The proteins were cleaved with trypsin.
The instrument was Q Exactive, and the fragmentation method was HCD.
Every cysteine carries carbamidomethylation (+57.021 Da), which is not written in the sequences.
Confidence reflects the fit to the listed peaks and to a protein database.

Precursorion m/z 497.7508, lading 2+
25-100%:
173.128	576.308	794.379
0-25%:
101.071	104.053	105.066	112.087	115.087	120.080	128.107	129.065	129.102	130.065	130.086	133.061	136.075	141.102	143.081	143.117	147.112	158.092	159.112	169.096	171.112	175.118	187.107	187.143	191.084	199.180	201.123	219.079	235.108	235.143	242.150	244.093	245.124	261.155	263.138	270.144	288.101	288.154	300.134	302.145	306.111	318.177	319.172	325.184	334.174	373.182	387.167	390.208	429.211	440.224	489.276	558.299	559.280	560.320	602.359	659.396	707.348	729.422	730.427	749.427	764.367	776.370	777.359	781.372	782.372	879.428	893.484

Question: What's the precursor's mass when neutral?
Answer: 993.487 Da, calculated as (m/z − 1.00728) × 2.

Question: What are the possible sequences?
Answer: SISMSVAGSR (99%)

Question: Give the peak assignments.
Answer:
int AG-CO: 101.07
imm M: 104.05
imm R-NH3: 112.09
int AG: 129.07
int VA-CO: 143.12
y1-NH3: 158.09
int SV-CO: 159.11
int SV-H2O: 169.10
int VA: 171.11
a2: 173.13
y1: 175.12
int SV: 187.11
int SM-CO: 191.08
b2: 201.12
int SM: 219.08
y2-NH3: 245.12
b3-H2O: 270.14
int SMS-H2O: 288.10
b3: 288.15
y3-NH3: 302.15
int SMS: 306.11
y3: 319.17
y4-NH3: 373.18
y4: 390.21
y5: 489.28
y6-H2O: 558.30
y6-NH3: 559.28
y6: 576.31
y7: 707.35
y8-H2O: 776.37
y8-NH3: 777.36
y8: 794.38

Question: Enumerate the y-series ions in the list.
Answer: y1, y3, y4, y5, y6, y7 and y8.